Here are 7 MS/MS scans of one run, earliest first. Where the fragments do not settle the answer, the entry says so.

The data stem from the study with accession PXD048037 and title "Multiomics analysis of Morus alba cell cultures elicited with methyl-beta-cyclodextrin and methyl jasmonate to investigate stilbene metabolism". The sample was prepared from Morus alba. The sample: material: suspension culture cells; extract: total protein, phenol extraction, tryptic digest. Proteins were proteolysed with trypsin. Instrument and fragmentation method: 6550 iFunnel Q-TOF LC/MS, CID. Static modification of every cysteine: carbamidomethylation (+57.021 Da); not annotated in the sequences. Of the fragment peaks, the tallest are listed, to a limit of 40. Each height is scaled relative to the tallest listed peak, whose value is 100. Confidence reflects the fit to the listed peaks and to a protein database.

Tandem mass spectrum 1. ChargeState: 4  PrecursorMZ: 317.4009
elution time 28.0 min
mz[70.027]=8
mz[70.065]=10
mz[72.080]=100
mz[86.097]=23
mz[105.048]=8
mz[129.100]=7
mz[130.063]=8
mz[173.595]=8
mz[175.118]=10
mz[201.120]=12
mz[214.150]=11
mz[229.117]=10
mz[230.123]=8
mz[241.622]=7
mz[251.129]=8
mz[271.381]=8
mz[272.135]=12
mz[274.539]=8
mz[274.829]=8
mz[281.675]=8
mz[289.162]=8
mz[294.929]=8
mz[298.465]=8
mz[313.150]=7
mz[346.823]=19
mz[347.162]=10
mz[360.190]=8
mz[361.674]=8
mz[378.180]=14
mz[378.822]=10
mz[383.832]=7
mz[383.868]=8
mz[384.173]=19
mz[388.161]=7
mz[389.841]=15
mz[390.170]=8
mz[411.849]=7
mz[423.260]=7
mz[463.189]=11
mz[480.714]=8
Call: VEIIANDQGNR plus a potassium ion in place of a proton (+37.956 Da), site not determined, probable
Peak assignments: 72.080 Imm-V, 86.097 Imm-L/I, 173.595 y3^2, 175.118 y1, 201.120 a2, 229.117 b2, 272.135 y2-NH3, 289.162 y2, 313.150 p-NH3^4, 463.189 y8^2

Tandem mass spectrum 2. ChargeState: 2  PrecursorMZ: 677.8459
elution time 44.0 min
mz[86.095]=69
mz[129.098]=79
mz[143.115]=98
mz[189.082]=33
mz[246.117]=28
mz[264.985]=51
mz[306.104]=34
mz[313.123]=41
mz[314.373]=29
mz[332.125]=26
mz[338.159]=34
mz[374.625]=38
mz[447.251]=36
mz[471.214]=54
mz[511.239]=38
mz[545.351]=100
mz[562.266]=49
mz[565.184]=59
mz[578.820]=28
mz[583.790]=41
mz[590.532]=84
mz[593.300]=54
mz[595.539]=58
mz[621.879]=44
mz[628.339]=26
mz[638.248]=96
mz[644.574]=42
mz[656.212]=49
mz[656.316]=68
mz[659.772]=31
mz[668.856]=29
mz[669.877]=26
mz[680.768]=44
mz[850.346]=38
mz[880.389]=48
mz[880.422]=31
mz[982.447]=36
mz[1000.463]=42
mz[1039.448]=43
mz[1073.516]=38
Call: GILAADESTGTIGK, carrying a sodium ion in place of a proton (+21.982 Da) at an undetermined site, possible
Peak assignments: 86.095 Imm-L/I, 583.790 y12-H2O^2, 880.389 b9, 982.447 y10-H2O, 1000.463 y10

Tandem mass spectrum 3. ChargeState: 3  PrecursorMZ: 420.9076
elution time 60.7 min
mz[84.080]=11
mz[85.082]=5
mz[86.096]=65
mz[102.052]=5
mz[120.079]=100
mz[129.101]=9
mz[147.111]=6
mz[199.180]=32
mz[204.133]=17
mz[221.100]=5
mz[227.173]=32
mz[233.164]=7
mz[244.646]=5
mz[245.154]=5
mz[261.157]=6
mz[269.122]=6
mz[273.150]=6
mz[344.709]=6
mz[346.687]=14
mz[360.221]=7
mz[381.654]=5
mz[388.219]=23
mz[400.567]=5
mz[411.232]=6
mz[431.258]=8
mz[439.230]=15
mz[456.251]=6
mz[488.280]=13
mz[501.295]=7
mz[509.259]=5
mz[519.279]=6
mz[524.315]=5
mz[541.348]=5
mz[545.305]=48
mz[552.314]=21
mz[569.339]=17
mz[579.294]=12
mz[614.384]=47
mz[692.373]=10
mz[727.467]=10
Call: GGK(+43.01)IGLFGGAGVGK, likely / (+43.01)-GGKIGLFGGAGVGK, unlikely
Positional isomers that this scan does not fully resolve.
Peak assignments, assuming the first: 84.080 Imm-K-NH3, 86.096 Imm-L/I, 120.079 Imm-F, 129.101 y1-H2O, 147.111 y1, 204.133 y2, 233.164 internal LF-CO, 244.646 y6^2, 261.157 internal LF, 269.122 b3-NH3, 273.150 y7^2, 346.687 y8^2, 360.221 y4, 431.258 y5, 439.230 b5-NH3, 456.251 b5, 488.280 y6, 545.305 y7, 552.314 b6-NH3, 569.339 b6, 692.373 y8

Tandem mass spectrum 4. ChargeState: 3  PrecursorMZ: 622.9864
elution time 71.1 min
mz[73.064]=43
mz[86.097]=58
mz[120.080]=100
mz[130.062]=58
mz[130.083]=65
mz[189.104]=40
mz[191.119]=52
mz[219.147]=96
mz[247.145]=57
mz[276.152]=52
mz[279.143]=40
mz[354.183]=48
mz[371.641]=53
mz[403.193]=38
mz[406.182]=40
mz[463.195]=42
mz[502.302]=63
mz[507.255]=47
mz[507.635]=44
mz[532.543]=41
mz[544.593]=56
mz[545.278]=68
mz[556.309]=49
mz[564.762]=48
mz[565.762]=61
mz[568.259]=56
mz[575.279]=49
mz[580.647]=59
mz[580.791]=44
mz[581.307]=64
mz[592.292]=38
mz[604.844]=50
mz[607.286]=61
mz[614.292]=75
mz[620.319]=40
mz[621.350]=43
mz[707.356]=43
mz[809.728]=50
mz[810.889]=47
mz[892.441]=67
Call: none found

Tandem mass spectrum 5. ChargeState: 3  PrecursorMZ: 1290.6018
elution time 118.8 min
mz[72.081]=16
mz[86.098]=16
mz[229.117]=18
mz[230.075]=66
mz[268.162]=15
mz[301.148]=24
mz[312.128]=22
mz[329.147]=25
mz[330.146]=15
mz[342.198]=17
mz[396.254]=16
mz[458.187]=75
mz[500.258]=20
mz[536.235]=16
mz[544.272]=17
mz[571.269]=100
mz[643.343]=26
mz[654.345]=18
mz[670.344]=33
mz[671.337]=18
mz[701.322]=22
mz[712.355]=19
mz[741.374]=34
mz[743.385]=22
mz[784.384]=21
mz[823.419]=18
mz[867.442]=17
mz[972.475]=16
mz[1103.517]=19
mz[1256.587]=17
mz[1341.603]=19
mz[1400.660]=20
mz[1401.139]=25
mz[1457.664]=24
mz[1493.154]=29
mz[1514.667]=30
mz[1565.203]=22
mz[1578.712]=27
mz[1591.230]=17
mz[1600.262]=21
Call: NDVELVAVNDPFITTDYMTYM(+15.99)FK(+43.01)FDSVHGQWK, unlikely / NDVELVAVNDPFITTDYM(+15.99)TYMFK(+43.01)FDSVHGQWK, unlikely
Positional isomers that this scan does not fully resolve.
Peak assignments, assuming the first: 72.081 Imm-V, 86.098 Imm-L/I, 229.117 internal VE, 230.075 b2, 301.148 a3, 329.147 b3, 342.198 internal VEL, 458.187 b4, 500.258 y4-H2O, 571.269 b5, 670.344 b6, 741.374 b7, 823.419 b8-NH3, 1103.517 y9, 1401.139 y22^2, 1457.664 b24^2, 1565.203 y25^2

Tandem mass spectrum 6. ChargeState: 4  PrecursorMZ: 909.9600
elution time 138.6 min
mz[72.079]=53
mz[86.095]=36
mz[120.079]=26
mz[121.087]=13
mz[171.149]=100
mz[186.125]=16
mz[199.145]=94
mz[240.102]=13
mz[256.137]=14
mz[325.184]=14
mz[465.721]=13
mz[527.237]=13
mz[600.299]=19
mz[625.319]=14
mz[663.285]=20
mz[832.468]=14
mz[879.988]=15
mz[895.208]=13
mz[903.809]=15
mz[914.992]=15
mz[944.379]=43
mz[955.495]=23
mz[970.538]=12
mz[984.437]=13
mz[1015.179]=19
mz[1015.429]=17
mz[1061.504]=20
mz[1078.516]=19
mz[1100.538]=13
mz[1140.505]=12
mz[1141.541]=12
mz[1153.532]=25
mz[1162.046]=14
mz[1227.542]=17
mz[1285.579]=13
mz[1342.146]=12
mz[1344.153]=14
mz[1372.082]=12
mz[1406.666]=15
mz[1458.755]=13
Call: VVVADTLQEIVFNSGK(+43.01)NVLLEFYAPWCGHCK, unlikely
Peak assignments: 72.079 Imm-V, 86.095 Imm-L/I, 120.079 Imm-F, 171.149 a2, 199.145 b2, 663.285 y10^2, 944.379 y7, 955.495 b9, 1015.429 y8, 1061.504 y17^2, 1153.532 y19-NH3^2, 1162.046 y19^2

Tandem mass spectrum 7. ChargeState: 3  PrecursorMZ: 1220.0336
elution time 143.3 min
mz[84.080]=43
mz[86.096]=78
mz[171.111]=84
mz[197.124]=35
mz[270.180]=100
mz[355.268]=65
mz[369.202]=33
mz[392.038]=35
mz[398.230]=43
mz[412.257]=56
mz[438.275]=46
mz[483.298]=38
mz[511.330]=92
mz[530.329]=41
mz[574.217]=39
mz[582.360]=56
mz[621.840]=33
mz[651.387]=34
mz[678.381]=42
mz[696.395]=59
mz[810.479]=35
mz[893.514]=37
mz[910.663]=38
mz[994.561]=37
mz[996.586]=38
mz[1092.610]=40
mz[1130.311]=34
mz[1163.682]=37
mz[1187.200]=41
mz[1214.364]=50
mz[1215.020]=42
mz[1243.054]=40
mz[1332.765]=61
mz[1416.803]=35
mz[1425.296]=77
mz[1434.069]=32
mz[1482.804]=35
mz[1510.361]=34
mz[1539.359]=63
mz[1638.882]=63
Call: no reliable match